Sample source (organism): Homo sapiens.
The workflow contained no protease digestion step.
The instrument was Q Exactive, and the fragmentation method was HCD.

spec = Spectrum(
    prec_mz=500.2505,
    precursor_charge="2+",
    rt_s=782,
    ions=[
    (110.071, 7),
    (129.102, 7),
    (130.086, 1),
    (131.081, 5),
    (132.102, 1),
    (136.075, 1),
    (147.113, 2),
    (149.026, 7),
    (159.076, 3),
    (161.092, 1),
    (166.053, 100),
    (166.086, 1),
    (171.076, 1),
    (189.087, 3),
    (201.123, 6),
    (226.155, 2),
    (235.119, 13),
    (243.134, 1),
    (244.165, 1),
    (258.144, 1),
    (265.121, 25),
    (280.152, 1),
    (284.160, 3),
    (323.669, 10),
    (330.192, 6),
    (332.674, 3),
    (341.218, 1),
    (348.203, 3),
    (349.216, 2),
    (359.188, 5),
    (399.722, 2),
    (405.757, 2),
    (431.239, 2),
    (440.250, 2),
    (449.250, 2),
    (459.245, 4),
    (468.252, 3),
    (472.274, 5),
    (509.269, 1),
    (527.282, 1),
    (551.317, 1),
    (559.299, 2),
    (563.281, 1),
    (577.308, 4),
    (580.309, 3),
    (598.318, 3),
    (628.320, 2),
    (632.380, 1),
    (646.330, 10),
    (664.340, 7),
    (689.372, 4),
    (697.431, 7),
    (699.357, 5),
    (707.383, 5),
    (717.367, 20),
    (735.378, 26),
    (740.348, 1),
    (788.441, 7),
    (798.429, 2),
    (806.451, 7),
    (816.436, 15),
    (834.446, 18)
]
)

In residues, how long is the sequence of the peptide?
It has 9 residues.

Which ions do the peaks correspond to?
y1 +M(ox) 166.053, y2 +V 265.121, b2 +HP 235.119, b3 +L 348.203, b4 +T 449.250, b5 +Q 577.308, b6 +S 664.340, b6 2+ 332.674, b7 +A 735.378, b8 +V 834.446, y2-CH4SO 201.123, b3-H2O 330.192, b4-H2O 431.239, b5-H2O 559.299, b5-H2O 2+ 280.152, b6-H2O 646.330, b6-H2O 2+ 323.669, b7-H2O 717.367, b7-H2O 2+ 359.188, b8-H2O 816.436, a7 707.383, a8 806.451, precursor-CH4SO 2+ 468.252, int. SA-CO 131.081, int. SA 159.076, int. SAV 258.144, int. PLTQ 440.250, int. PLTQS 527.282, int. PLTQSA 598.318, imm. H 110.071

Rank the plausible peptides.
HPLTQSAVM(ox), probability 0.99

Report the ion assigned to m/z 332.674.
The ion observed at m/z 332.674 is b6 2+. It represents the first 6 residues (HPLTQS), charge 2+.

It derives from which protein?
Cytochrome b-245 chaperone 1 (CYBC1, Q9BQA9), residues 136 to 144.

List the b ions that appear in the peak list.
b2, b3, b4, b5, b6, b7 and b8.

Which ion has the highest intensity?
The signal at m/z 166.053 corresponds to y1, namely the last residue (M), charge 1+.